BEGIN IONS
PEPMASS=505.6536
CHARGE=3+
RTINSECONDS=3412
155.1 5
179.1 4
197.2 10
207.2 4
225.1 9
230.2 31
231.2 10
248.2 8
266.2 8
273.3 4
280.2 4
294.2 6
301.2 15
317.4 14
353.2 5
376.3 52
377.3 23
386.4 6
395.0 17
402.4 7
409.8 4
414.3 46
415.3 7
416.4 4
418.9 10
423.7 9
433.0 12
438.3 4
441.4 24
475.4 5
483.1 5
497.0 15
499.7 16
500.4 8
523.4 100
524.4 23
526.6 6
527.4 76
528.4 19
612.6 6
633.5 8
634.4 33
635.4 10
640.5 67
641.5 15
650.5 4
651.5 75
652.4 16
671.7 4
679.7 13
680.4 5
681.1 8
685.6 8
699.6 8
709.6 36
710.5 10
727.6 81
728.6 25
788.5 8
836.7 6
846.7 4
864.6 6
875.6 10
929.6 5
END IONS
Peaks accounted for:
273.3  a1
301.2  b1
376.3  y1
386.4  a2
395.0  y4^2
414.3  b2
415.3  b2 13C
423.7  b6-H2O^2
433.0  b6^2
438.3  y5^2
497.0  b7^2
499.7  p-H2O^3
523.4  y2
524.4  y2 13C
527.4  b3
528.4  b3 13C
633.5  y3-H2O
634.4  y3-NH3
635.4  y3-NH3 13C
640.5  b4
641.5  b4 13C
651.5  y3
652.4  y3 13C
709.6  b5-H2O
710.5  b5-H2O 13C
727.6  b5
728.6  b5 13C
788.5  y4
846.7  b6-H2O
864.6  b6
875.6  y5
Likeliest peptide: (+229.16)-ALLLSHQFK(+229.16) (confidence 99%)
Mods: a TMT 6/10/11-plex tag on the N-terminus and a TMT 6/10/11-plex tag on K9
Elemental formula: C66[13C]8H121N15[15N]2O16
Error: +0.2 ppm
Cleavages seen: 8 of 8
Protein's organism: Homo sapiens
Stretches of unproven order: none

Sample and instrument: The biological source of the sample is Homo sapiens. Enzyme used for proteolysis: trypsin. Instrument used: Orbitrap Fusion. Fragmentation used: HCD. Expect fragment mass errors of up to 0.5 m/z.